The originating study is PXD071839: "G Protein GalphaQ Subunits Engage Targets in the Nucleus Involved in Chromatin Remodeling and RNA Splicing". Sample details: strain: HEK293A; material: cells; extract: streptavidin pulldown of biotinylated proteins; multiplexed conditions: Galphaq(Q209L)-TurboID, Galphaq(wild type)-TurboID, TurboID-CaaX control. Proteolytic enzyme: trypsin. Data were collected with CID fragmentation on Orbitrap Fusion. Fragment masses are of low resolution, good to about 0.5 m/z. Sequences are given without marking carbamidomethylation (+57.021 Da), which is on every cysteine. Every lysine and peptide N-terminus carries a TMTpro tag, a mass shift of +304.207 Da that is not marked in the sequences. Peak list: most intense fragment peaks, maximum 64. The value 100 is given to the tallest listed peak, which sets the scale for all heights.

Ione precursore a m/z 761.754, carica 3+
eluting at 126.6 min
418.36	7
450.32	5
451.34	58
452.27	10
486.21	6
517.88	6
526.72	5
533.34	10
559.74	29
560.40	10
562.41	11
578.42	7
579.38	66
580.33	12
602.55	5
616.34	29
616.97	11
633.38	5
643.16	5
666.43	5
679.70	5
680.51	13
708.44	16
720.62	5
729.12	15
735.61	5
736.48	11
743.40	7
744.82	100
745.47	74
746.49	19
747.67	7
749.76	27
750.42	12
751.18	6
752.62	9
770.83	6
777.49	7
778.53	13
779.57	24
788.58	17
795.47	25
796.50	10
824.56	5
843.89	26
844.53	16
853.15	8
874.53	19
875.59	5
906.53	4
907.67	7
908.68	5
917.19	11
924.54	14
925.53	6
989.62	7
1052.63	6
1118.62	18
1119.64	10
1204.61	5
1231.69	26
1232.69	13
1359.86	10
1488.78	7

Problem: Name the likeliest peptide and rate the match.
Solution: LTNLQDELQESEQK, confident, 99%

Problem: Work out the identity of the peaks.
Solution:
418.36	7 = b(1)
450.32	5 = ?
451.34	58 = y(1)
452.27	10 = y(1) iso1
486.21	6 = ?
517.88	6 = ?
526.72	5 = y(6)++
533.34	10 = ?
559.74	29 = b(7)++
560.40	10 = ?
562.41	11 = y(2)-NH3
578.42	7 = ?
579.38	66 = y(2)
580.33	12 = y(2) iso1
602.55	5 = ?
616.34	29 = b(8)++ or b(3)-NH3
616.97	11 = ?
633.38	5 = b(3)
643.16	5 = ?
666.43	5 = ?
679.70	5 = ?
680.51	13 = b(9)++
708.44	16 = y(3)
720.62	5 = ?
729.12	15 = ?
735.61	5 = ?
736.48	11 = ?
743.40	7 = ?
744.82	100 = b(10)++
745.47	74 = ?
746.49	19 = ?
747.67	7 = ?
749.76	27 = ?
750.42	12 = ?
751.18	6 = ?
752.62	9 = ?
770.83	6 = ?
777.49	7 = y(4)-H2O
778.53	13 = y(4)-NH3
779.57	24 = b(11)-H2O++
788.58	17 = b(11)++
795.47	25 = y(4)
796.50	10 = y(4) iso1
824.56	5 = ?
843.89	26 = b(12)-H2O++
844.53	16 = ?
853.15	8 = b(12)++
874.53	19 = b(5)
875.59	5 = b(5) iso1
906.53	4 = y(5)-H2O
907.67	7 = ?
908.68	5 = ?
917.19	11 = b(13)++
924.54	14 = y(5)
925.53	6 = y(5) iso1
989.62	7 = b(6)
1052.63	6 = y(6)
1118.62	18 = b(7)
1119.64	10 = b(7) iso1
1204.61	5 = ?
1231.69	26 = b(8)
1232.69	13 = b(8) iso1
1359.86	10 = b(9)
1488.78	7 = b(10)

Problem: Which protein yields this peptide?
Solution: Kinesin-like protein KIF20B (KIF20B, Q96Q89), residues 1441 to 1454.

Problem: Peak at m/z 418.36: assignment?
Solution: m/z 418.36 corresponds to b(1), i.e. the first residue (L), charge 1+.